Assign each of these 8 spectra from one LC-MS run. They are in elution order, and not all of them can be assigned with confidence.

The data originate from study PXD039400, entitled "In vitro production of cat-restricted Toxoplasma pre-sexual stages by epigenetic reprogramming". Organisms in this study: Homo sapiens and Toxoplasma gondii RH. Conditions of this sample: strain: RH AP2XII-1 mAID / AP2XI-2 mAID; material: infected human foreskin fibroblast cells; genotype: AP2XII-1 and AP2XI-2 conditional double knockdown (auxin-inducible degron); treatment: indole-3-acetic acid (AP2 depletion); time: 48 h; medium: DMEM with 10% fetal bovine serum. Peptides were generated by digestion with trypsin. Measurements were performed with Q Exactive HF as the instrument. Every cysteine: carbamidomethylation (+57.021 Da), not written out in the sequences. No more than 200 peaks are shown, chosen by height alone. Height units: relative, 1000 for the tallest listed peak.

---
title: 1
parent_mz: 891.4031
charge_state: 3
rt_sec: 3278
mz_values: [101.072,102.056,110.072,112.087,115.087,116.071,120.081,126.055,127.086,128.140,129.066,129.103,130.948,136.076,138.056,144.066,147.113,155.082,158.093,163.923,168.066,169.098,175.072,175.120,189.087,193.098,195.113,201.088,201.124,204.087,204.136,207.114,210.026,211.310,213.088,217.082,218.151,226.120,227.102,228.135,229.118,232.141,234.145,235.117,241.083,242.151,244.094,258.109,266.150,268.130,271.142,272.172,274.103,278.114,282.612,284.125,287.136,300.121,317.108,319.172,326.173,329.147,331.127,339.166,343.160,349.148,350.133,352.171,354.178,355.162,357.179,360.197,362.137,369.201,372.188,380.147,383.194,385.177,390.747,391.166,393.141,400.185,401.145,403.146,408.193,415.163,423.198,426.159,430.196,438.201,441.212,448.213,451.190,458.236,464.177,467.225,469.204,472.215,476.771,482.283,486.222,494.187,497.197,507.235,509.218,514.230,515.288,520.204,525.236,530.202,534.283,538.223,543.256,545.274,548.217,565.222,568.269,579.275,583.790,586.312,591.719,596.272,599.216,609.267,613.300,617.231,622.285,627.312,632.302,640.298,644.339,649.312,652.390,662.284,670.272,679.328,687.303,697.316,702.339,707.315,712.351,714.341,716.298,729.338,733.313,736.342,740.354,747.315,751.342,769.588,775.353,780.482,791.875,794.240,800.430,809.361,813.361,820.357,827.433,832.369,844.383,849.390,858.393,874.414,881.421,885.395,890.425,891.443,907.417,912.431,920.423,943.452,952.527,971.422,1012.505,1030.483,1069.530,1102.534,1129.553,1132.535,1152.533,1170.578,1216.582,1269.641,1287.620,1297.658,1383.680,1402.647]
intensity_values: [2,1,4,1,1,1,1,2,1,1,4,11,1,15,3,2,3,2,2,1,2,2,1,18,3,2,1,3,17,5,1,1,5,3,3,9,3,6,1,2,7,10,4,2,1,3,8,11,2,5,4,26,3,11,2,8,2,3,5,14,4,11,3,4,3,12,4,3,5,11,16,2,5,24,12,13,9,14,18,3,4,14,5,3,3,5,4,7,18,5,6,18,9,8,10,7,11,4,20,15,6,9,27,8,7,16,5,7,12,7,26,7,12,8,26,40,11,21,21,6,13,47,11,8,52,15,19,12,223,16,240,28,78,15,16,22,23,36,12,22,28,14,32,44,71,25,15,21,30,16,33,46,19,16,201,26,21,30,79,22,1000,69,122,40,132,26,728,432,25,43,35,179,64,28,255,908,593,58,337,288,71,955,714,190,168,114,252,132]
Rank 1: DLQEKDEDDGLDDDDGDKGLIHGR picked at isotope +2 - 90%
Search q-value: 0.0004
Peak assignments:
101.072	immonium Q
102.056	immonium E
110.072	immonium H
112.087	immonium R-NH3
158.093	y1-NH3
175.120	y1
201.124	a2
229.118	b2
232.141	y2
339.166	b3-H2O
352.171	y3-NH3
357.179	b3
369.201	y3
390.747	y7(2+)
476.771	y9(2+)
482.283	y4
486.222	b4
534.283	y10(2+)
640.298	y12-H2O(2+)
649.312	y12(2+)
652.390	y6
687.303	b12(2+)
729.338	b6
780.482	y7
791.875	y15(2+)
849.390	y16(2+)
858.393	b7
952.527	y9
971.422	y18(2+)

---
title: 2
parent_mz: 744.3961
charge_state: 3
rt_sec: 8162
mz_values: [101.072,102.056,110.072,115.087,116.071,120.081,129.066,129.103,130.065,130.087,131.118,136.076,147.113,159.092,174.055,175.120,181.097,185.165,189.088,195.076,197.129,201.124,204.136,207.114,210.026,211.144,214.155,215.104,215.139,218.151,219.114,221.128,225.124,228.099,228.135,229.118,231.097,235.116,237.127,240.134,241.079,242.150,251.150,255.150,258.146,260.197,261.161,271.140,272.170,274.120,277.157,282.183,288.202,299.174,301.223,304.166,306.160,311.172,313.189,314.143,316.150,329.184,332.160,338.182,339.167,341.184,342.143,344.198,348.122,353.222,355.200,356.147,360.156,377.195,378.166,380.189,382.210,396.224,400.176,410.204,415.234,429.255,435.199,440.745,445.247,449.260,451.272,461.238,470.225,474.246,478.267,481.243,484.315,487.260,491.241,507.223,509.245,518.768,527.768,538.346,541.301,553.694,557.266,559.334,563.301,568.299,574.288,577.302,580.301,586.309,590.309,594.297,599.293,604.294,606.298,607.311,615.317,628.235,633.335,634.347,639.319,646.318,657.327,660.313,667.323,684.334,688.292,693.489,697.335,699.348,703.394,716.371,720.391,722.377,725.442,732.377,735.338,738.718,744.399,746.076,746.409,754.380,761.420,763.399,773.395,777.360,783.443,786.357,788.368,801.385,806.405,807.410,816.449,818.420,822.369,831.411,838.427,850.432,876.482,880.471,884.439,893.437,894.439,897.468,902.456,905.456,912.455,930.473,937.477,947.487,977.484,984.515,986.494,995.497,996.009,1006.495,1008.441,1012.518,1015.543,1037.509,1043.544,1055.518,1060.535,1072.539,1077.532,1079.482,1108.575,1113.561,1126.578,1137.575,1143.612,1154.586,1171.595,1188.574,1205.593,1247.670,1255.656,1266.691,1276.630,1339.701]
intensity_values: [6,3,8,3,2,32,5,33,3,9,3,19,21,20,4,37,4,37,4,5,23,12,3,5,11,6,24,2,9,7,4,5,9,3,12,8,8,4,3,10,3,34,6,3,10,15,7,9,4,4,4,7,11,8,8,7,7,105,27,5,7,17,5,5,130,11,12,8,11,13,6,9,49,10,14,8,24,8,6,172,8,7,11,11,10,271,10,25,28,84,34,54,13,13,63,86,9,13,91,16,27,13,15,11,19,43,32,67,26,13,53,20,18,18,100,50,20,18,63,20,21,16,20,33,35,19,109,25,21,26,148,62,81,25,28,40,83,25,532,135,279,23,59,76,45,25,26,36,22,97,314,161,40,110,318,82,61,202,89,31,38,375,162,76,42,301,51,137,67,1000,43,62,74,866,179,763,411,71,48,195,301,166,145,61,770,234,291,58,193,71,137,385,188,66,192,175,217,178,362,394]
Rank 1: QLSSSGRPTASVIPSGVEW[+31.9898]IK - 40%
Peak assignments:
101.072	a1
102.056	immonium E
129.103	y1-H2O
130.087	y1-NH3
147.113	y1
159.092	immonium W
214.155	a2
225.124	b2-NH3
240.134	internal ASV-H2O
242.150	b2
258.146	internal ASV
260.197	y2
311.172	b3-H2O
329.184	b3
341.184	internal PSGV
355.200	internal IPSG
461.238	y3-NH3
470.225	internal PSGVE
474.246	y8(2+)
478.267	y3
527.768	b11-H2O(2+)
577.302	b12-H2O(2+)
586.309	b12(2+)
607.311	y4
688.292	internal PSGVEW[+31.9898]
699.348	b7-NH3
716.371	b7
738.718	precursor-NH3(3+)
744.399	precursor(3+)
763.399	y6
850.432	y7
947.487	y8
977.484	b19-H2O(2+)
986.494	b19(2+)
1043.544	y9-NH3
1055.518	b11-NH3
1072.539	b11
1154.586	b12-NH3
1266.691	b13-H2O

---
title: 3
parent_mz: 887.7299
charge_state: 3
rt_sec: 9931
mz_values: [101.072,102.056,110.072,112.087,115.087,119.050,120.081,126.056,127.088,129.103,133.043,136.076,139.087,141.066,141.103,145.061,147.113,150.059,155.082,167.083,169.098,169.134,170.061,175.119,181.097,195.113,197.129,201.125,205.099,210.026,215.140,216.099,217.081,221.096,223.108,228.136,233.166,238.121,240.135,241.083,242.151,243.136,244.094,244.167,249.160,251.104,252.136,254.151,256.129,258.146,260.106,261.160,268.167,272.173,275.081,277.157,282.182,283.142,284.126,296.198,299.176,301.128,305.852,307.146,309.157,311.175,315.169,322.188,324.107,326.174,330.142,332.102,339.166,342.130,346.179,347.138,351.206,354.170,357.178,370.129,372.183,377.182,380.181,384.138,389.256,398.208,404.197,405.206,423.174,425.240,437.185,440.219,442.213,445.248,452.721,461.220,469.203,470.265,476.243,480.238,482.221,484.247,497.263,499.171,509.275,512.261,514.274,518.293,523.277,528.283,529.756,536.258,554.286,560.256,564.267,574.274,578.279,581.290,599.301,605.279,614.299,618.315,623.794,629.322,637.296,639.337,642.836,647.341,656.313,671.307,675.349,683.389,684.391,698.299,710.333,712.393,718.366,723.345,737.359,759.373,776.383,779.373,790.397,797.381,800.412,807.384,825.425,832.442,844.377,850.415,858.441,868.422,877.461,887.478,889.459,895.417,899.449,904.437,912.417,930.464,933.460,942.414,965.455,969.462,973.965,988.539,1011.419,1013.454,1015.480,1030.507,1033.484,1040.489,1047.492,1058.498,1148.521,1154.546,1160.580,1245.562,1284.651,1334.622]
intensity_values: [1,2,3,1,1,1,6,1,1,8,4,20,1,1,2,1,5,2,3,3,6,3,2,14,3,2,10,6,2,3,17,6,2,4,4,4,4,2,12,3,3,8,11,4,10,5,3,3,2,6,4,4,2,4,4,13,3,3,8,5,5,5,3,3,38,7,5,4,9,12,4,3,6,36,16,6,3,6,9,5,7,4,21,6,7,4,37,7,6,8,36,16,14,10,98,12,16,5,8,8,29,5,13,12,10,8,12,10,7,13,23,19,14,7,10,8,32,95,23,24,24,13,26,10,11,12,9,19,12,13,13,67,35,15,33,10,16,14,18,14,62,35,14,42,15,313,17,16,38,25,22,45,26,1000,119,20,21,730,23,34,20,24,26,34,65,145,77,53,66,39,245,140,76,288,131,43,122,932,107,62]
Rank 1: IYCVSINCGPSYPDEPPEVCFR picked at isotope +2 - 98%
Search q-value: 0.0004
Peak assignments:
102.056	immonium E
112.087	immonium R-NH3
120.081	immonium F
127.088	internal GP-CO
133.043	immonium C(cam)
136.076	immonium Y
155.082	internal GP
175.119	y1
195.113	internal PP
201.125	internal SI
223.108	internal SY-CO
228.136	internal IN
249.160	a2
251.104	internal SY
260.106	internal CV
275.081	internal NC
277.157	b2
315.169	internal SIN
322.188	y2
326.174	internal PEV
332.102	internal NCG
342.130	internal PDE
347.138	internal CVS
404.197	y6(2+)
423.174	internal YCV
437.185	b3
452.721	y7(2+)
482.221	y3
536.258	b4
564.267	y4-NH3
581.290	y4
605.279	b5-H2O
710.333	y5
718.366	b6-H2O
807.384	y6
850.415	b7
904.437	y7
1015.480	y8-H2O
1033.484	y8
1148.521	y9
1245.562	y10

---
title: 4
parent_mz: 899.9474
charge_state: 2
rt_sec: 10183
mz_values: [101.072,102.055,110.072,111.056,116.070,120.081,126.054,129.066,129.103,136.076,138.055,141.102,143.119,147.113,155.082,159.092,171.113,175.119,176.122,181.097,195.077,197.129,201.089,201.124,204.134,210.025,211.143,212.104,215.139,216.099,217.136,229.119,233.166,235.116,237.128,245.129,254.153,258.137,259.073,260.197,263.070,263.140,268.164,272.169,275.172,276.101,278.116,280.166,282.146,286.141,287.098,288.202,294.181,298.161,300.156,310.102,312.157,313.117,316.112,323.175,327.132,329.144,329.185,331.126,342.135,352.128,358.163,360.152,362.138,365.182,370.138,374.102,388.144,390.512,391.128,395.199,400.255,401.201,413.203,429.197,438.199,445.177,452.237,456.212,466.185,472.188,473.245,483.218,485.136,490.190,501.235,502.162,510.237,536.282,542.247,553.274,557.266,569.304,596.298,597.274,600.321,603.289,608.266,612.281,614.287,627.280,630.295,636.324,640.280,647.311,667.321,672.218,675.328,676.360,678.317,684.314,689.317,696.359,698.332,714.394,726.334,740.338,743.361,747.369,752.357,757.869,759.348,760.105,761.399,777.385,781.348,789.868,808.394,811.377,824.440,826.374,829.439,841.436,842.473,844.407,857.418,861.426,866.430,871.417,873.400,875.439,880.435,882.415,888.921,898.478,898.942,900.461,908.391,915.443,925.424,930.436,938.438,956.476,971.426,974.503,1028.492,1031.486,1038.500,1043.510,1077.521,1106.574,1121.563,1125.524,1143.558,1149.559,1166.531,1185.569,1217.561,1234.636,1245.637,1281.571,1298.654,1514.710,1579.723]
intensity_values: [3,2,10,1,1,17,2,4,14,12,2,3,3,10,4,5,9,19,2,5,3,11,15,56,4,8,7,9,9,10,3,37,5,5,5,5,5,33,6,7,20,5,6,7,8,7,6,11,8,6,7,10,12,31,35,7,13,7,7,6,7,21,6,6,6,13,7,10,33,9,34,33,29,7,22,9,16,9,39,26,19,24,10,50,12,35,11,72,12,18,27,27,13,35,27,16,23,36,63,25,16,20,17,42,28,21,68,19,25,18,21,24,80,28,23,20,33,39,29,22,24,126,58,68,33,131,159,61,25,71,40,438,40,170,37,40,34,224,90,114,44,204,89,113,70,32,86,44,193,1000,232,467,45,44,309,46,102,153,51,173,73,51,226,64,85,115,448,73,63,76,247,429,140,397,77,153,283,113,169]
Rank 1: GDNTLLFINAGM[+15.9949]NQFK - 99%
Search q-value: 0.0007
Peak assignments:
101.072	immonium Q
120.081	immonium F
129.103	y1-H2O
147.113	y1
276.101	internal AGM[+15.9949]
287.098	b3
294.181	y2
331.126	internal DNT
360.152	a4
370.138	b4-H2O
388.144	b4
483.218	b5-H2O
501.235	b5
536.282	y4
596.298	b6-H2O
740.338	y6
811.377	y7
908.391	y8-NH3
925.424	y8
974.503	y9-CH4SO
1038.500	y9
1185.569	y10
1298.654	y11

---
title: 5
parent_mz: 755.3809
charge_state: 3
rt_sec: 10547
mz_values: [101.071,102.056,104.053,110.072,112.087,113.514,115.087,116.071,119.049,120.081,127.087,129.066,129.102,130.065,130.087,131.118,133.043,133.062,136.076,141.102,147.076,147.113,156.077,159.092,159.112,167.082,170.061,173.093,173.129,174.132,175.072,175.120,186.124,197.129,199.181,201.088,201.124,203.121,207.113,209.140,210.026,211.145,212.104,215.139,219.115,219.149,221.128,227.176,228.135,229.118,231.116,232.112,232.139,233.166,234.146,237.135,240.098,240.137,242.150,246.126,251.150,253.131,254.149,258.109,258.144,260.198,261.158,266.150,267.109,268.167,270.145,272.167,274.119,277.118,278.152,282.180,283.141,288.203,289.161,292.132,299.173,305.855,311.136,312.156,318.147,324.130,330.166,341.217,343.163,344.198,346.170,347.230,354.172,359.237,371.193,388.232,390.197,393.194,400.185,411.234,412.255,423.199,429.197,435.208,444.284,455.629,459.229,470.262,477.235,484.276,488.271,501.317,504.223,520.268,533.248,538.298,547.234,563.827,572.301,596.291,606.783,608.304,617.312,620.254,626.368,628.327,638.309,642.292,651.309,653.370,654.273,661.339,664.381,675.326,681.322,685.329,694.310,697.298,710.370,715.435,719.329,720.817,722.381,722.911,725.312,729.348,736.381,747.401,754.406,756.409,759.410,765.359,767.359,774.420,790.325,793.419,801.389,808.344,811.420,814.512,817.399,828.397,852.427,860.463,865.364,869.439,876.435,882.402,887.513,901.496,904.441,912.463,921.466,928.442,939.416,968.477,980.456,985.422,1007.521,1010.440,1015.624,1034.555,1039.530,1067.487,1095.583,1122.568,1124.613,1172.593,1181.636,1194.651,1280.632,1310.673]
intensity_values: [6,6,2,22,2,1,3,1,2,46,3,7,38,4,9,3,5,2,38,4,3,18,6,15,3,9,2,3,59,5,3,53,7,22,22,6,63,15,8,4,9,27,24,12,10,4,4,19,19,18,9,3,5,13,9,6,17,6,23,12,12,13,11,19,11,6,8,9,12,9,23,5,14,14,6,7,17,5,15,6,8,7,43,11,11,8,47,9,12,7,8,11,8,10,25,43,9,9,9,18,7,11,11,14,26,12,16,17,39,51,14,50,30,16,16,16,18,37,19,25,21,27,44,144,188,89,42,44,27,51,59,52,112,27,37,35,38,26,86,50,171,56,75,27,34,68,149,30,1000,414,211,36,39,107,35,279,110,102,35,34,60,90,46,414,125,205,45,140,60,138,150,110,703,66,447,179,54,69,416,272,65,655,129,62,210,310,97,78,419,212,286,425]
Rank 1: GVVHTNGGFVATIAGYVGCNNR picked at isotope +1 - 90%
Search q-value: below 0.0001
Peak assignments:
110.072	immonium H
112.087	immonium R-NH3
120.081	immonium F
129.102	a2
133.043	immonium C(cam)
136.076	immonium Y
175.120	y1
242.150	internal IAG
289.161	y2
435.208	b9(2+)
520.268	b11(2+)
608.304	b6
620.254	y5
719.329	y6
828.397	y16(2+)
865.364	y7-NH3
869.439	b9
876.435	y17-H2O(2+)
882.402	y7
939.416	y8
968.477	b10
1010.440	y9
1039.530	b11
1122.568	b12-H2O

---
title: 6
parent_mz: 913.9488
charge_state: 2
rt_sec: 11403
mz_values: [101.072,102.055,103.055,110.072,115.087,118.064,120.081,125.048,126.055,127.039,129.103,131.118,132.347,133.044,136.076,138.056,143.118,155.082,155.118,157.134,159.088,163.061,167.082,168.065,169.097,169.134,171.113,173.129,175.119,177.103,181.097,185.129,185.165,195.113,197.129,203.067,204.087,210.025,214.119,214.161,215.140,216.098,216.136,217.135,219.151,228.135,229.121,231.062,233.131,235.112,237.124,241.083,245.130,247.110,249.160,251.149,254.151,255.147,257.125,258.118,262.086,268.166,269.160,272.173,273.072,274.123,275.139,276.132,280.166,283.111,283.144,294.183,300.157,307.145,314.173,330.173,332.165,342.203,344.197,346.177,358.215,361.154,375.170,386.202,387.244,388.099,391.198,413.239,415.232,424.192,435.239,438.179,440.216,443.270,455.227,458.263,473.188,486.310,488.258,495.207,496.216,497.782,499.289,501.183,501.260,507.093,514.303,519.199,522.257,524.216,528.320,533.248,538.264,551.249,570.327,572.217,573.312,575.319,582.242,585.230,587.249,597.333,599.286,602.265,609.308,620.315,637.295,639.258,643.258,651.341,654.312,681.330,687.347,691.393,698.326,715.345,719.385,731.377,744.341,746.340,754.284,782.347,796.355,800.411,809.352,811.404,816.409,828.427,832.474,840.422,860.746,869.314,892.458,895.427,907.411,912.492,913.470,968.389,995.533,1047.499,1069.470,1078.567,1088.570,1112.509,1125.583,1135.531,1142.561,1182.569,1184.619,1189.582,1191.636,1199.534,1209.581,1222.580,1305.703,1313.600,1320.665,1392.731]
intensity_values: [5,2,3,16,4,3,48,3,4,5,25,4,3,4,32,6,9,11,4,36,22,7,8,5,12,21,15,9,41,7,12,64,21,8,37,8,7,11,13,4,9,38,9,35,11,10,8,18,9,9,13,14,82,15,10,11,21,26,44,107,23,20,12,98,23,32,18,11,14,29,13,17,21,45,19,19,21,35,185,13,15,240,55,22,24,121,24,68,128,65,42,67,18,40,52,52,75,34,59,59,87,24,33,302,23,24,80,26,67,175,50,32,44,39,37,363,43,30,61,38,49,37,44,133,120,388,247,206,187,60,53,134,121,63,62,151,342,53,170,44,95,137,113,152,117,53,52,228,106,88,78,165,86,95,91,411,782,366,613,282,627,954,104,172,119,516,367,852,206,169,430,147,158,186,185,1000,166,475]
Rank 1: VLEAVMLCIDNSAYAR picked at isotope +2 - 90%
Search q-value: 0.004
Peak assignments:
102.055	immonium E
133.044	immonium C(cam)
136.076	immonium Y
175.119	y1
185.165	a2
342.203	b3
413.239	b4
455.227	y8(2+)
681.330	y6
698.326	y12-NH3(2+)
796.355	y7
1069.470	y9
1182.569	y10
1313.600	y11

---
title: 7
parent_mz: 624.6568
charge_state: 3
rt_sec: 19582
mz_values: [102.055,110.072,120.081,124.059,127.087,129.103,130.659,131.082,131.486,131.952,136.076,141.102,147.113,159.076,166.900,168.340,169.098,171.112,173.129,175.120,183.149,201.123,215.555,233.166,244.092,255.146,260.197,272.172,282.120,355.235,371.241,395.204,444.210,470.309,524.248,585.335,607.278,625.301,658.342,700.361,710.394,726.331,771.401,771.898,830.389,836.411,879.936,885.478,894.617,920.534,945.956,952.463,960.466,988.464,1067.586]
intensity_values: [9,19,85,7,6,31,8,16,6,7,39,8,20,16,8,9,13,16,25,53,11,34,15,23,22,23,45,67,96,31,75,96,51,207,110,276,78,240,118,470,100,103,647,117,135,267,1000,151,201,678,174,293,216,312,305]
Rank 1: no confident match

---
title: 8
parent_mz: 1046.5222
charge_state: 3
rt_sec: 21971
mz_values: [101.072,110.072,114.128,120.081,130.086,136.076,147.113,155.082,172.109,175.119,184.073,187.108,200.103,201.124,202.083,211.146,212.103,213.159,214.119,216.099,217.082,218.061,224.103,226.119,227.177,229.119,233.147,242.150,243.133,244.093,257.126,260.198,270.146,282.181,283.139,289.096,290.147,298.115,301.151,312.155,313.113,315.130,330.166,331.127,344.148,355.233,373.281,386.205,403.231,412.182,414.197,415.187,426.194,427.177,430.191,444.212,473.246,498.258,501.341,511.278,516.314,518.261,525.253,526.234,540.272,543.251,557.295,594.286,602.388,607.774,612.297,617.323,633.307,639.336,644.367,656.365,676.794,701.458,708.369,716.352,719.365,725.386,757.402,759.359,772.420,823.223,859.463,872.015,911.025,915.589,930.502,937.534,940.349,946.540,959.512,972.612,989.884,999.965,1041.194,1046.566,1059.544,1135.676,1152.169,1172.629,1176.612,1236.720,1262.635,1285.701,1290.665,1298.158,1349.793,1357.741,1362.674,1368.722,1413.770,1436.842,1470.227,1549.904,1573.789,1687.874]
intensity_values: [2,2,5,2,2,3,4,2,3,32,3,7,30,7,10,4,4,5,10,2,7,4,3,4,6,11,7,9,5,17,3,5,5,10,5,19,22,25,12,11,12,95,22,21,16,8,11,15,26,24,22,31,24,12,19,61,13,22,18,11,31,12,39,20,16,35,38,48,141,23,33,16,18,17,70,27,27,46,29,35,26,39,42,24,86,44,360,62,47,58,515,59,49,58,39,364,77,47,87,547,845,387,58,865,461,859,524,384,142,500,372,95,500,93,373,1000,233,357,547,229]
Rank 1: AQDVEAGDGTTSVVVLCGALLEASQQLLDR with a sodium ion in place of a proton (+21.982 Da); the site is not settled - 90%
Peak assignments:
101.072	immonium Q
172.109	a2
175.119	y1
187.108	internal SV
200.103	b2
201.124	internal VE-CO
213.159	internal VL
216.099	internal SQ
218.061	internal CG
227.177	internal LL
229.119	internal VE
242.150	internal QL
243.133	internal LE
244.093	internal QD
257.126	internal QQ
289.096	internal CGA
290.147	y2
315.130	b3
344.148	internal DVE
355.233	internal QLL
386.205	y3-NH3
403.231	y3
414.197	b4
516.314	y4
644.367	y5
859.463	y7
930.502	y8
1059.544	y9
1172.629	y10
1262.635	y24(2+)
1285.701	y11
1298.158	y25(2+)
1362.674	y26(2+)
1413.770	y13
1573.789	y14